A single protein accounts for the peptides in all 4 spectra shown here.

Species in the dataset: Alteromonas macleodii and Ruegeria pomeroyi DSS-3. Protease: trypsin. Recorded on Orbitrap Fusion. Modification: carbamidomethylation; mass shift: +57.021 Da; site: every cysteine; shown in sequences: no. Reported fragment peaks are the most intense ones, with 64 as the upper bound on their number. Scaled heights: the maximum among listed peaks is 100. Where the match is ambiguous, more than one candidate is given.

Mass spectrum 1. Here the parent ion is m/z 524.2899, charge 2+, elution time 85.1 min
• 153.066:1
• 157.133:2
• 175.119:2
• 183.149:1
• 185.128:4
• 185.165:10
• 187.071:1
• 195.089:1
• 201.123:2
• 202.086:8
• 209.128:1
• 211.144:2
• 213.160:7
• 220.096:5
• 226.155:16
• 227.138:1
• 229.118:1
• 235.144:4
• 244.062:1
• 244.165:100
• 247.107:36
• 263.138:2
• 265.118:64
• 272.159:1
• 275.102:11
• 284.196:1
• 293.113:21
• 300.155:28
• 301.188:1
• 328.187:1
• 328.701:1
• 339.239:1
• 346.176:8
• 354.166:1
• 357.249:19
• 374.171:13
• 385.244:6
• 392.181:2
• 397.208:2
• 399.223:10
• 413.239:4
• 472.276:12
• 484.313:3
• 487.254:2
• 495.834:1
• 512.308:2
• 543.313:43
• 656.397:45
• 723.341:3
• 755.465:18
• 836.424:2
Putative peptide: EYVLADLPK
Match probability: 99%
Fragment ions: y2 244.165 | y3 357.249 | y4 472.276 | y5 543.313 | y5++ 272.159 | y6 656.397 | y6++ 328.701 | y7 755.465 | b2 293.113 | b3 392.181 | y2-H2O 226.155 | y2-NH3 227.138 | y3-H2O 339.239 | b2-H2O 275.102 | b3-H2O 374.171 | b4-H2O 487.254 | a2 265.118 | int(LA-CO) 157.133 | int(LP-CO) 183.149 | int(LA) 185.128 | int(VL-CO) 185.165 | int(AD) 187.071 | int(DL-CO) 201.123 | int(LP) 211.144 | int(VL) 213.160 | int(DL) 229.118 | int(YV-CO) 235.144 | int(YV) 263.138 | int(VLA) 284.196 | int(LAD) 300.155 | int(ADLP) 397.208 | int(VLAD) 399.223 | int(LADL) 413.239

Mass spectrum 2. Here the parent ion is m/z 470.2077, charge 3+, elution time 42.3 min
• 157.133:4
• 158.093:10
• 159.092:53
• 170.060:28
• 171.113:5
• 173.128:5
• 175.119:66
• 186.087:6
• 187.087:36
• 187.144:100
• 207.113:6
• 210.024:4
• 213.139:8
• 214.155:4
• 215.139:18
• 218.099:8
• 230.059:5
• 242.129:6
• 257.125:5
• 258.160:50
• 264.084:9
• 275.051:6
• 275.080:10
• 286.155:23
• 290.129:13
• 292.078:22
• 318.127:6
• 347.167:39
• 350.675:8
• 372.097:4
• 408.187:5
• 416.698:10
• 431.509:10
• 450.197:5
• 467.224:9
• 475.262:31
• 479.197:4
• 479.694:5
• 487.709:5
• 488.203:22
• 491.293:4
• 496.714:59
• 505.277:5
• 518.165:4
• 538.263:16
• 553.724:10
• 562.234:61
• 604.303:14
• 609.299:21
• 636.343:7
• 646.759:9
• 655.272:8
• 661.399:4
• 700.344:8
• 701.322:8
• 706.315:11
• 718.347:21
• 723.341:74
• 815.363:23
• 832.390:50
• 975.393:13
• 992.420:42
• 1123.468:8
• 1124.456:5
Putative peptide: VWMCNNEKGDR
Match probability: 99%
Fragment ions: y1 175.119 | y3 347.167 | y4 475.262 | y5 604.303 | y6 718.347 | y7 832.390 | y7++ 416.698 | y8 992.420 | y8++ 496.714 | y9 1123.468 | y9++ 562.234 | y10++ 655.272 | b2 286.155 | y1-NH3 158.093 | y6-NH3 701.322 | y6-H2O++ 350.675 | y7-NH3 815.363 | y7-NH3++ 408.187 | y8-NH3 975.393 | y8-H2O++ 487.709 | y8-NH3++ 488.203 | y9-NH3++ 553.724 | y10-NH3++ 646.759 | a2 258.160 | int(MC-CO) 264.084 | int(CN) 275.080 | int(WM-CO) 290.129 | int(MC) 292.078 | int(WM) 318.127 | int(CNNE) 518.165 | imm. W 159.092
Probably mixed in: TLNAAYER [z=2] - b2 215.139 | y3 467.224 | y4 538.263 | y5 609.299 | y6 723.341

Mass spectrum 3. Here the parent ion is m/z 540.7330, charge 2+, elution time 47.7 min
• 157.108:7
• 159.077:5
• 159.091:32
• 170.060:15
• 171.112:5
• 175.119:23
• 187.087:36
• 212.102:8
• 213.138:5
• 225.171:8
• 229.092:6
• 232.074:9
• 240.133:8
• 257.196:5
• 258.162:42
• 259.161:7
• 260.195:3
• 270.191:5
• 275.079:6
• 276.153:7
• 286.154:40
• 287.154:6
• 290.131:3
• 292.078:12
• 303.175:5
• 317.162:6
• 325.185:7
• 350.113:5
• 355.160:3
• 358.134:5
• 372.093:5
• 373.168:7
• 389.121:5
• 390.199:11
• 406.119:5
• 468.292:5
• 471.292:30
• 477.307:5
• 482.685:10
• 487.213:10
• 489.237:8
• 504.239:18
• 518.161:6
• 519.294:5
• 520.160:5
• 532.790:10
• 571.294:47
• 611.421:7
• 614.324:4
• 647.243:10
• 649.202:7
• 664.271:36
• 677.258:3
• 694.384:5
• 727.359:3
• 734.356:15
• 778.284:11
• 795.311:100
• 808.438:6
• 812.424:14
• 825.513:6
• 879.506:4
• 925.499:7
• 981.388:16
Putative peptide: VWMCNNEK
Match probability: 99%
Fragment ions: y2 276.153 | y3 390.199 | y4 504.239 | y5 664.271 | y6 795.311 | y7 981.388 | b2 286.154 | y3-NH3 373.168 | y4-NH3 487.213 | y5-NH3 647.243 | y6-NH3 778.284 | y7-NH3++ 482.685 | a2 258.162 | int(NN) 229.092 | int(CN) 275.079 | int(MC) 292.078 | int(NNE) 358.134 | int(CNN) 389.121 | int(MCN) 406.119 | int(MCNN) 520.160 | imm. W 159.091
Probably mixed in: RLPTPENVR [z=2] - y1 175.119 | b2 270.191 | b4 468.292 | y5 614.324 | b6 694.384 | y7 812.424

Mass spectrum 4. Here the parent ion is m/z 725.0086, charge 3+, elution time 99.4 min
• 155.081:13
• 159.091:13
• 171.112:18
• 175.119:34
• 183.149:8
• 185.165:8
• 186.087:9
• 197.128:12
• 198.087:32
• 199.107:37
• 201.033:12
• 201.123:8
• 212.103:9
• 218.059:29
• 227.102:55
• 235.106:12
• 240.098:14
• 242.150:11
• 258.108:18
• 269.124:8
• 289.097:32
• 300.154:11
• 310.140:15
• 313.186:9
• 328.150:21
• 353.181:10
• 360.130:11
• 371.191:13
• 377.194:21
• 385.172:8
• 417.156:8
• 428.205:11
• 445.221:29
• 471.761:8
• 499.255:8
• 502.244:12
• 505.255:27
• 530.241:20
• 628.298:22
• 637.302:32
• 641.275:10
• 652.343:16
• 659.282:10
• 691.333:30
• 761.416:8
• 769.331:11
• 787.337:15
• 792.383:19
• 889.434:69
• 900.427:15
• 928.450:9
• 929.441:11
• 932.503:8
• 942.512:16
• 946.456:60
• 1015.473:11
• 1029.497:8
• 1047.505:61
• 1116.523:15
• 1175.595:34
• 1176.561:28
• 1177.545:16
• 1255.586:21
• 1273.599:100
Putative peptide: GCAAGLEQLPETGPTWQAMR
Match probability: 99%
Fragment ions: y1 175.119 | y3 377.194 | y4 505.255 | y5 691.333 | y6 792.383 | y7 889.434 | y7++ 445.221 | y8 946.456 | y9 1047.505 | y11 1273.599 | y11++ 637.302 | b2 218.059 | b3 289.097 | b4 360.130 | b5 417.156 | b6 530.241 | b7 659.282 | b8 787.337 | b9 900.427 | y8-H2O 928.450 | y9-H2O 1029.497 | y11-H2O 1255.586 | y11-H2O++ 628.298 | b7-H2O 641.275 | b8-H2O 769.331 | a6 502.244 | int(GP) 155.081 | int(GL) 171.112 | int(PT) 199.107 | int(PE) 227.102 | int(EQ-H2O) 240.098 | int(QL) 242.150 | int(EQ) 258.108 | int(GLE) 300.154 | int(PET-H2O) 310.140 | int(AAGL) 313.186 | int(PET) 328.150 | int(LEQ-H2O) 353.181 | int(LEQ) 371.191 | int(PETG) 385.172 | imm. W 159.091

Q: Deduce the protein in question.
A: Murein endopeptidase (mepA, Q5LWS6, Ruegeria pomeroyi).

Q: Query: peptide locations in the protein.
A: GCAAGLEQLPETGPTWQAMR (52-71), VWMCNNEK (194-201), VWMCNNEKGDR (194-204), EYVLADLPK (276-284).

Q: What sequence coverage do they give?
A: The coverage comes to 40 of 293 residues, or 14%.